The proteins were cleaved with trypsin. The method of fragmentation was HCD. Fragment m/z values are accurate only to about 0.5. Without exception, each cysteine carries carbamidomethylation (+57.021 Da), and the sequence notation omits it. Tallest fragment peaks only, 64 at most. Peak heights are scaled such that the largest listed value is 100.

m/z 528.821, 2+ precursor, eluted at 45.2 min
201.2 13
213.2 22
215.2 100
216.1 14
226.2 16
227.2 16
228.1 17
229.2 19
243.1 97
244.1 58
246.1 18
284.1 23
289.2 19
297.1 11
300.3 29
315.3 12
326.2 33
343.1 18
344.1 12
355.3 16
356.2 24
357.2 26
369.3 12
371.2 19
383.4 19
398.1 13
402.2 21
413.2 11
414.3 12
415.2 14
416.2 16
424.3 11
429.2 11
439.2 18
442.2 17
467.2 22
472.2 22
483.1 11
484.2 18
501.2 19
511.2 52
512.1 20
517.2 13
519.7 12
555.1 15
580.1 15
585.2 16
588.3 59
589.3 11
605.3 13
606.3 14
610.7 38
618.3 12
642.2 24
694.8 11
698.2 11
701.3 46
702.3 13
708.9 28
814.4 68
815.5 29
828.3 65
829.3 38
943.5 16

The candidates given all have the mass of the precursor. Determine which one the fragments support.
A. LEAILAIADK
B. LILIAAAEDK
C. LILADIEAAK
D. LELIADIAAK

D, namely LELIADIAAK.

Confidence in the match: 0.99
Labelled peaks: a_2 215.2, b_2 243.1, y_3 289.2, b_3 356.2, y_4 402.2, y_9²⁺ 472.2, y_5 517.2, p-H2O²⁺ 519.7, y_6 588.3, y_6 13C 589.3, y_7 701.3, y_7 13C 702.3, y_8 814.4, y_8 13C 815.5, y_9 943.5